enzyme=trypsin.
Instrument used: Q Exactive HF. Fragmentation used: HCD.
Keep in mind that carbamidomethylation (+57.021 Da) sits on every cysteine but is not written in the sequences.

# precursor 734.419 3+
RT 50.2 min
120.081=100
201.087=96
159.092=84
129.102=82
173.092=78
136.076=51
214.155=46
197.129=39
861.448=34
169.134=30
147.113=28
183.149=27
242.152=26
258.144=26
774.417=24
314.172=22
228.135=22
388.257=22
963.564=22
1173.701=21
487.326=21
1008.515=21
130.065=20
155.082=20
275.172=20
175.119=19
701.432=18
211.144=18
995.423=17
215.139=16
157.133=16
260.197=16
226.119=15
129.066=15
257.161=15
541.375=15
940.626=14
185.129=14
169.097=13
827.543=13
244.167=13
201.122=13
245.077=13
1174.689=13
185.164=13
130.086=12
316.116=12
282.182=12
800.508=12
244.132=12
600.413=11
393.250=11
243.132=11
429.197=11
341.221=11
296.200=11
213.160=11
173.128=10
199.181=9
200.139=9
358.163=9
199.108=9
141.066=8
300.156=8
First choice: AELADELYDKILNLIVIQK
Estimated probability: 0.99
Modifications: none
Monoisotopic mass: 2200.2355 Da
Matched intensity: 39%
Cleavages seen: 9 of 18
Residues the ladder does not order: A1-E2, A4-I11, N13-L14
Peak labels: [(147.113, "y1"), (275.172, "y2"), (388.257, "y3"), (487.326, "y4"), (244.167, "y4^2"), (600.413, "y5"), (827.543, "y7"), (940.626, "y8"), (201.087, "b2"), (314.172, "b3"), (129.102, "y1-H2O"), (130.086, "y1-NH3"), (257.161, "y2-H2O"), (258.144, "y2-NH3"), (173.092, "a2"), (300.156, "internal LAD"), (316.116, "internal ADE"), (341.221, "internal ILN"), (358.163, "internal DEL"), (429.197, "internal ELAD"), (136.076, "Y immonium")]